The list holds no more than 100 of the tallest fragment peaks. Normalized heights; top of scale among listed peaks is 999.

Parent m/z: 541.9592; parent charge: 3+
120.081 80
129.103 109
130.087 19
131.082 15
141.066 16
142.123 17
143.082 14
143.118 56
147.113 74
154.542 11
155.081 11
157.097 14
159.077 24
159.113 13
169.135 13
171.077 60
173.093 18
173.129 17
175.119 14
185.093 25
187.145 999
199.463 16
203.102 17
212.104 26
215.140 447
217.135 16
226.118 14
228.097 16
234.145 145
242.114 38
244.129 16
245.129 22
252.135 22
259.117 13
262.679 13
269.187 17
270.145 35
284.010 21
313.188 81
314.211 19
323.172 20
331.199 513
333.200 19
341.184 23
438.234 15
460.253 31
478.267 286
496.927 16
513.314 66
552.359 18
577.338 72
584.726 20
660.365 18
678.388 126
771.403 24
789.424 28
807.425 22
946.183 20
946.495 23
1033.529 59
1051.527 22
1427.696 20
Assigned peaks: immonium F 120.08, y1-H2O 129.10, y1-NH3 130.09, int. AS-CO 131.08, int. AS-H2O 141.07, y1 147.11, int. TA-H2O 155.08, y3-H2O++ 157.10, int. AS 159.08, int. TA 173.09, int. PS 185.09, a2 187.15, b2 215.14, int. FP-CO 217.14, y2 234.15, int. FP 245.13, y3-H2O 313.19, b3 314.21, y3 331.20, y4-H2O 460.25, y4 478.27, y5 577.34, b7 660.37, y6 678.39, y7-NH3 789.42, b10 946.50, y10-H2O 1033.53, y10 1051.53
Rank 1: TLVSTASGTQTVFPSK
Assignment confidence: 99%
Formula: C71H118N18O25 | Monoisotopic mass: 1622.8516 Da | Matched intensity: 81% | Backbone bonds with an ion: 10 of 15 | Protein's organism: Homo sapiens | Observed mass: 1622.856 Da

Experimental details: The sample material stems from Homo sapiens. The fragments were produced by HCD.